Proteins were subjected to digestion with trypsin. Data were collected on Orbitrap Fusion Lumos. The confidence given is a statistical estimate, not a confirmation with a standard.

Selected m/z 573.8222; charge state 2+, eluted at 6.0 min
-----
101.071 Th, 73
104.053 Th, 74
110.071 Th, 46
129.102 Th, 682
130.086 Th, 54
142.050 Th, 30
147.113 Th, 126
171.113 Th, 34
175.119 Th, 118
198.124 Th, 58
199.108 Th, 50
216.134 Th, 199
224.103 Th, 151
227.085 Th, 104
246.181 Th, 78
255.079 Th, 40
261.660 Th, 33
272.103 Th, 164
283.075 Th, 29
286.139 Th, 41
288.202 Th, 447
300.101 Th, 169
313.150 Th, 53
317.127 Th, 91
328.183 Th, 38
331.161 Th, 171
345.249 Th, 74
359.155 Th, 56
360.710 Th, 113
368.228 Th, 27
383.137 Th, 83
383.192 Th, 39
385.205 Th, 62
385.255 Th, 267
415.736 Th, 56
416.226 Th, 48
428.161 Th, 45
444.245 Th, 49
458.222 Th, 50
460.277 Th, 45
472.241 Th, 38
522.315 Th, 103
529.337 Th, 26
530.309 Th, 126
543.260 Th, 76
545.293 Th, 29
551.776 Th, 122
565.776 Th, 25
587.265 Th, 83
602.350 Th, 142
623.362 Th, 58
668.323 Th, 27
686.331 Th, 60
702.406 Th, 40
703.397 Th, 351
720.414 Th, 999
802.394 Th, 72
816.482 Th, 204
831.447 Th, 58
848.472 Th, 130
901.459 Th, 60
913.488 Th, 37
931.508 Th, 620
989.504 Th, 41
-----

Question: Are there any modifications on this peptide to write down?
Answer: Nope.

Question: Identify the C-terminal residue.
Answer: Residue: lysine (K).

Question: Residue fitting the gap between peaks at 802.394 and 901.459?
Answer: Subtraction gives 99.065, which matches the residue mass of valine (V) (99.068).

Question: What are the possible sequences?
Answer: SKDLTAADVVK
Assignment confidence: 99%
Runners-up: none in contention

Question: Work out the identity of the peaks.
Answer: y1-H2O 129.102; y9 931.508; y7 703.397; y8 816.482; b2 216.134; b3 331.161; y6 602.350; y1 147.113; y10++ 530.309; y2 246.181; y3 345.249; b8 802.394; int. ADVV 385.205; b9 901.459; b2-H2O 198.124; int. TAAD 359.155; y1-NH3 130.086; b3-H2O 313.150; b2-NH3 199.108; b4 444.245; y4 460.277; int. ADV 286.139; b5 545.293

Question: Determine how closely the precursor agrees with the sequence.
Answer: Theoretical m/z 573.8219; mass error +0.6 ppm.

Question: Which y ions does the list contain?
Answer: y1, y2, y3, y4, y6, y7, y8, y9 and y10.

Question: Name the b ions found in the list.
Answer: b2, b3, b4, b5, b8 and b9.